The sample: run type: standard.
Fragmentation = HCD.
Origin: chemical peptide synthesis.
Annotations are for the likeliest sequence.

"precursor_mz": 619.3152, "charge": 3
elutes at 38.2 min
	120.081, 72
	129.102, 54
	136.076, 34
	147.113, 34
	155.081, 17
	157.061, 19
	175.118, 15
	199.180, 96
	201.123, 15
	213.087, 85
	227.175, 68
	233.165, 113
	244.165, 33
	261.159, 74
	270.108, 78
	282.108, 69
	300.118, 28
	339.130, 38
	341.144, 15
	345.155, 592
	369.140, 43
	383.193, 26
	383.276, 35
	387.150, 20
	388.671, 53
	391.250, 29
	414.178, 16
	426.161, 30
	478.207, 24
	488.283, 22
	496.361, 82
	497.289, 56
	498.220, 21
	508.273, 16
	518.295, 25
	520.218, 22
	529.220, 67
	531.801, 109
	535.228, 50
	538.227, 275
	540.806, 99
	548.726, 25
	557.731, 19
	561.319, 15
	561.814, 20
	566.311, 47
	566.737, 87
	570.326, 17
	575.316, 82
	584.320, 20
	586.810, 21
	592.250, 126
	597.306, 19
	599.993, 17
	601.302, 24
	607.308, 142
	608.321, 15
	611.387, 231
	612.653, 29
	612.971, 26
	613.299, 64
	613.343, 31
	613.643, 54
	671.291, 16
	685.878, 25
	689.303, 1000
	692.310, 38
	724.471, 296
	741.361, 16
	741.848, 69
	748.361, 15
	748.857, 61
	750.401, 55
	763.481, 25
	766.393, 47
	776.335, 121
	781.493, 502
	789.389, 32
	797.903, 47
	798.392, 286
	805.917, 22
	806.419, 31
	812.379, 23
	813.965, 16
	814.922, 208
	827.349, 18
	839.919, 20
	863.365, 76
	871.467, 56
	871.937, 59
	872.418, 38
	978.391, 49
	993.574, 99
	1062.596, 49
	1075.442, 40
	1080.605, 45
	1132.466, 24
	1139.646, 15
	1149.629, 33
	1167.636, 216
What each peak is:
- y1, 147.113
- y5, 478.207
- y6, 535.228
- y7, 592.250
- y8, 689.303
- y8^2, 345.155
- y9, 776.335
- y9^2, 388.671
- y10, 863.365
- y11, 978.391
- y12, 1075.442
- y12^2, 538.227
- y13, 1132.466
- y13^2, 566.737
- b3, 383.276
- b4, 496.361
- b5, 611.387
- b6, 724.471
- b7, 781.493
- b7^2, 391.250
- b9, 993.574
- b9^2, 497.289
- b10, 1080.605
- b10^2, 540.806
- b11, 1167.636
- b11^2, 584.320
- y1-18, 129.102
- y12-18^2, 529.220
- y13-18^2, 557.731
- b7-18, 763.481
- b9-18^2, 488.283
- b10-18, 1062.596
- b10-18^2, 531.801
- b11-18, 1149.629
- b11-18^2, 575.316
- b17-18^2, 766.393
- a11, 1139.646
- precursor-17^3, 613.643
- GP internal, 155.081
- LL-28 internal, 199.180
- PD internal, 213.087
- LL internal, 227.175
- GPD internal, 270.108
- PDS-18 internal, 282.108
- PDS internal, 300.118
- DLGP internal, 383.193
- PDSS internal, 387.150
Peptide: RLLLDLGPDSSPGGGGGC(+57.02)K (confident)
Formula: C77H130N24O27S; Calculated monoisotopic mass: 1854.9258 Da; Error: -1.1 ppm; Stretches of unproven order: R1-L3, G15-C18